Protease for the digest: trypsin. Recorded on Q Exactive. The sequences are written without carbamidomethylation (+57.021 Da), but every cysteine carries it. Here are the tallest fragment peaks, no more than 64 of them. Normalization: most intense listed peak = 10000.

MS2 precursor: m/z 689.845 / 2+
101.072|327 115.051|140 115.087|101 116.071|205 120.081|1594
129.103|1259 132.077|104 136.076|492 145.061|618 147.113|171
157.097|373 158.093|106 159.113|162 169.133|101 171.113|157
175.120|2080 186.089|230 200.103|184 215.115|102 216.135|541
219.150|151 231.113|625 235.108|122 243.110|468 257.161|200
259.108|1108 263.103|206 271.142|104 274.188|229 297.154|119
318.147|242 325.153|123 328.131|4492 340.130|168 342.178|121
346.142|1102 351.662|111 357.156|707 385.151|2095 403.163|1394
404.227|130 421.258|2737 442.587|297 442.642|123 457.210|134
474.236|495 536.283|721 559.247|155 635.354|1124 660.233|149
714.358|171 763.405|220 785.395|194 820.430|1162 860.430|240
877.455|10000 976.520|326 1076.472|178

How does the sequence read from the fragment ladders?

For precursor m/z 689.845 and charge 2+: neutral mass 1377.675 Da.

y ladder from the C-terminus, baseline water + proton = 19.018:
y1 175.120: +156.102 = R
y2 274.188: +99.068 = V
y3 421.258: +147.070 = F
y4 536.283: +115.025 = D
y5 635.354: +99.071 = V
y6 763.405: +128.051 = Q
y7 820.430: +57.025 = G
y8 877.455: +57.025 = G
y9 976.520: +99.065 = V
Mass difference, last y ion to MH+: 402.16 = a gap, left open

b ladder, read from the N-terminal end, beginning with a proton (1.007):
b2 259.108: +258.101 = a gap consistent with E + E
b3 346.142: +87.034 = S
b4 403.163: +57.021 = G
b 559.247: +156.084 = a gap that fits R, or G + V (order open)

Reading, N- to C-terminus: [gap 258.101]SGVGGQVDFVR (unresolved stretches are given as masses).

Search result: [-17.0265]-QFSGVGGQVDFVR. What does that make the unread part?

The gap of 258.101 is [-17.0265]-QF, calculated 258.100.
Calculated mass 1377.668 Da; observed 1377.675 Da.

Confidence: 0.99
Labelled peaks:
- 101.072: immonium Q
- 115.051: GG internal
- 120.081: immonium F
- 129.103: GV-CO internal
- 145.061: SG internal
- 157.097: GV internal
- 158.093: y1-NH3
- 175.120: y1
- 186.089: GQ internal
- 231.113: a2
- 235.108: FS internal
- 243.110: GGQ internal
- 257.161: y2-NH3
- 259.108: b2
- 263.103: DF internal
- 271.142: GVGG internal
- 274.188: y2
- 318.147: a3
- 328.131: b3-H2O
- 342.178: VGGQ internal
- 346.142: b3
- 385.151: b4-H2O
- 403.163: b4
- 404.227: y3-NH3
- 421.258: y3
- 536.283: y4
- 559.247: b6
- 635.354: y5
- 763.405: y6
- 820.430: y7
- 860.430: y8-NH3
- 877.455: y8
- 976.520: y9